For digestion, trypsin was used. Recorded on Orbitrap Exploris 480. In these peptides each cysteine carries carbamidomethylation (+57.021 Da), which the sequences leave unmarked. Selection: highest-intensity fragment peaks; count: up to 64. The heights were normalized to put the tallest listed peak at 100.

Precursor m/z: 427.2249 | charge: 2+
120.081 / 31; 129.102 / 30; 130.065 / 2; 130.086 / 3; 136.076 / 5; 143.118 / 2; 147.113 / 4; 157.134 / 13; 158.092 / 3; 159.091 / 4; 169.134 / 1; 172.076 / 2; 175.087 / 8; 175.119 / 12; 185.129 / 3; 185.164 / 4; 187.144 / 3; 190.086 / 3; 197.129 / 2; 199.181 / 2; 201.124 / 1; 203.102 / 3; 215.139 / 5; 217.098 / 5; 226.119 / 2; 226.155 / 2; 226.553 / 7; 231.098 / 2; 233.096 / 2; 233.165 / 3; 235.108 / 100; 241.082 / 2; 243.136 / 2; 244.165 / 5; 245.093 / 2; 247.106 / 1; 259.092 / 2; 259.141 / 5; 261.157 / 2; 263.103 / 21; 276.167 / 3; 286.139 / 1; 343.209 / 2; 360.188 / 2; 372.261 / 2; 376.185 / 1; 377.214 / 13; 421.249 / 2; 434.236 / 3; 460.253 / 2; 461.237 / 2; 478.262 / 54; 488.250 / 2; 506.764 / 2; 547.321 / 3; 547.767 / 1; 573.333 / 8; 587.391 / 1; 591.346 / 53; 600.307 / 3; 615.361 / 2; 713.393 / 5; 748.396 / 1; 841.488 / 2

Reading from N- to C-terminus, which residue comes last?
R, that is, arginine.

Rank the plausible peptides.
DFLTTTR
Conf.: very high

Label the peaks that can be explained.
175.119  y1 +R
276.167  y2 +T
377.214  y3 +T
478.262  y4 +T
591.346  y5 +L
263.103  b2 +DF
376.185  b3 +L
158.092  y1-NH3
259.141  y2-NH3
360.188  y3-NH3
460.253  y4-H2O
461.237  y4-NH3
573.333  y5-H2O
245.093  b2-H2O
235.108  a2
187.144  int. LT-CO
197.129  int. LT-H2O
203.102  int. TT
215.139  int. LT
233.165  int. FL-CO
261.157  int. FL
120.081  immonium F
Likely co-fragmented peptide: IVDLKLQEPAR (3+, m/z 427.92): y3 343.209, y5 600.307, y6 713.393, y7 841.488